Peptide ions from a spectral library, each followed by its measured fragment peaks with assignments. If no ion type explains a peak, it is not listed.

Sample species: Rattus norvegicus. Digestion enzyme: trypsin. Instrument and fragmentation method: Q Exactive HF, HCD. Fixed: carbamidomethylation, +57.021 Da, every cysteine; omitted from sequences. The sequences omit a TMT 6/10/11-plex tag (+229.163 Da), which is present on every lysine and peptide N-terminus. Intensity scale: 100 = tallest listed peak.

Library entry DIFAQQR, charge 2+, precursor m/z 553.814
(101.071 14.9) (Q immonium)
(112.087 16.4) (R-NH3 immonium)
(120.081 19.2) (F immonium)
(157.109 6.7) (y1-H2O)
(158.092 21.8) (y1-NH3)
(175.119 100.0) (y1)
(230.171 71.9) (intact tag)
(286.152 7.8) (y2-NH3)
(317.204 8.6) (a1)
(345.199 28.0) (b1)
(430.292 6.2) (a2)
(458.281 7.6) (b2)
(502.280 6.8) (y4)
(544.811 8.0) (p-H2O 2+)
(577.356 6.3) (a3)
(605.355 29.5) (b3)
(649.346 6.7) (y5)
(676.390 27.5) (b4)
(762.428 25.0) (y6)
(804.447 14.5) (b5)
(932.495 18.7) (b6)
Reliability: 98%

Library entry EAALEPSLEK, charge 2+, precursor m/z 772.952
(230.171 100.0) (intact tag)
(331.221 8.0) (a1)
(359.213 27.9) (b1)
(376.276 63.8) (y1)
(430.248 14.5) (b2)
(501.288 25.6) (b3)
(505.320 8.5) (y2)
(614.368 22.1) (b4)
(743.415 57.0) (b5)
(763.944 12.9) (p-H2O 2+)
(802.492 63.1) (y5)
(931.524 12.8) (y6)
(1044.621 10.3) (y7)
(1115.671 9.6) (y8)
(1186.690 9.3) (y9)
Reliability: 99%

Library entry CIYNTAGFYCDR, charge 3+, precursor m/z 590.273
(120.081 54.9) (F immonium)
(136.076 90.5) (Y immonium)
(158.092 8.0) (y1-NH3)
(175.119 60.6) (y1)
(230.114 28.4) (internal-TAG)
(230.171 62.2) (intact tag)
(290.146 7.8) (y2)
(390.201 29.4) (b1)
(433.151 10.5) (y3-NH3)
(450.177 21.2) (y3)
(475.289 8.4) (a2)
(503.286 76.0) (b2)
(596.216 7.5) (y4-NH3)
(613.241 41.3) (y4)
(666.350 45.4) (b3)
(760.310 16.5) (y5)
(780.391 35.7) (b4)
(817.330 100.0) (y6)
(863.430 13.5) (b5-H2O)
(881.440 11.5) (b5)
(888.368 22.0) (y7)
(1009.497 9.5) (b7)
Reliability: 99%